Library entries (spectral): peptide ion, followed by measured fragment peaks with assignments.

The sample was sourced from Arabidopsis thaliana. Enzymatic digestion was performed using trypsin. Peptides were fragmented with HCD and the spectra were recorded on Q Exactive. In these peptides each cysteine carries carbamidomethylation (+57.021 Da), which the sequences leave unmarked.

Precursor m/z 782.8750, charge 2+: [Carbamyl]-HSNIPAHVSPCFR
129.102	9	?
153.076	10	a1
175.119	12	y1
181.072	5	b1
199.108	2	?
202.081	3	SN internal
225.099	16	?
244.631	3	?
251.079	3	?
291.120	3	?
306.156	4	PAH internal
315.163	3	?
321.131	4	?
337.126	5	?
339.141	12	?
364.137	5	b3-H2O
365.120	29	b3-NH3
382.147	17	b3
424.231	9	?
433.184	4	?
450.211	3	?
452.226	22	?
467.239	3	a4
478.201	5	b4-NH3
495.233	4	b4
535.762	4	y9(2+)
558.337	3	?
559.334	4	?
579.270	4	y4
666.304	15	y5
723.941	11	?
739.384	4	?
750.350	3	?
761.371	4	?
761.880	4	?
765.369	13	y6
902.430	12	y7
973.467	4	y8
1053.501	3	y9-NH3
1070.520	100	y9
1183.603	5	y10
1297.638	4	y11
1384.699	5	?
Confidence: 90%

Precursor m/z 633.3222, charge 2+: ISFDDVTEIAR
120.081	100	F immonium
128.316	11	?
129.102	17	?
136.076	13	?
146.060	11	?
157.061	14	?
173.129	13	a2
175.119	50	y1
201.124	11	b2
207.113	19	?
288.135	17	?
298.116	12	?
316.130	12	?
369.194	12	?
589.334	19	y5
592.275	19	?
688.400	15	y6
780.329	16	?
803.431	38	y7
851.371	56	?
918.452	54	y8
950.433	21	?
1065.521	22	y9
1152.551	43	y10
Confidence: 99%